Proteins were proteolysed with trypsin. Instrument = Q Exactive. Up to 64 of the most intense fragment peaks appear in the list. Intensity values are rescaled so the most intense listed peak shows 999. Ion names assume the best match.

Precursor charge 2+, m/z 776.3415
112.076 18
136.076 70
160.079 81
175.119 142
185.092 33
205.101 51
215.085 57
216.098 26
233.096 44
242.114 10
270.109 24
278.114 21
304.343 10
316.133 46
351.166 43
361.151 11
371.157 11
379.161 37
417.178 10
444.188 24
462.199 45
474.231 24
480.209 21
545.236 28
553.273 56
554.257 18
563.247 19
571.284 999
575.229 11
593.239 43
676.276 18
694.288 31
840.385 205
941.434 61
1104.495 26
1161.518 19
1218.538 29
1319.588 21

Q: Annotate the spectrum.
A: 175.119 is y1; 474.231 is y4; 571.284 is y5; 840.385 is y8; 941.434 is y9; 1104.495 is y10; 1161.518 is y11; 1218.538 is y12; 1319.588 is y13; 233.096 is b2; 553.273 is y5-H2O; 554.257 is y5-NH3; 215.085 is b2-H2O; 316.133 is b3-H2O; 593.239 is b6-H2O; 694.288 is b7-H2O; 205.101 is a2; 185.092 is internal-PS; 216.098 is internal-TGG; 270.109 is internal-PGD; 278.114 is internal-GGY; 371.157 is internal-TPGD; 379.161 is internal-TGGY; 136.076 is immonium Y

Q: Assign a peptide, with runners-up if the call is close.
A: MTTGGYTPGDPPSDR (very strong, 99%)

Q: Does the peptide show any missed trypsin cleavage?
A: No missed sites.

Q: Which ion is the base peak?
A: The ion at m/z 571.284 is y5, corresponding to the last 5 residues (PPSDR), charge 1+.

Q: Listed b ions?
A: b2.

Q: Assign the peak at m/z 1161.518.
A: m/z: 1161.518 | Ion: y11 | Description: the last 11 residues (GYTPGDPPSDR), charge 1+